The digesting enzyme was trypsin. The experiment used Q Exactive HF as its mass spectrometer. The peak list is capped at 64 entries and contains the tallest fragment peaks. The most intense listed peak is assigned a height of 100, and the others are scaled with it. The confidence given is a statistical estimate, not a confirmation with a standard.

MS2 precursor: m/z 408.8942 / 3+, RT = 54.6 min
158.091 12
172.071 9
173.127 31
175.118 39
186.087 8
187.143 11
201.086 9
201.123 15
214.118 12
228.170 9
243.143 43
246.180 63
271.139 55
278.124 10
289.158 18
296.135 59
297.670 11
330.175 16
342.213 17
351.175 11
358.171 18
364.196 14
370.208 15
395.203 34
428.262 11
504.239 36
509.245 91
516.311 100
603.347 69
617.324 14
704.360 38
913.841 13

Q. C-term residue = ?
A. Lysine, symbol K.

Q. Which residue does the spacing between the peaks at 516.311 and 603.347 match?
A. The gap equals 87.036 and corresponds to serine (S), which has a residue mass of 87.032.

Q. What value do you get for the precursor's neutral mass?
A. Neutral mass: 1223.661 Da; formula: (m/z − 1.00728) × 3.

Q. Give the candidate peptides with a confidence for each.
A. GTHVNISGGGVVK
P(correct): 0.99

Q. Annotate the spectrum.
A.
246.18  y2
173.13  y3++
516.31  y6
603.35  y7
296.14  b3
395.20  b4
509.25  b5
228.17  y2-H2O
278.12  b3-H2O
172.07  int GGG
201.12  int IS
214.12  int VN
271.14  int GGGV
351.18  int HVN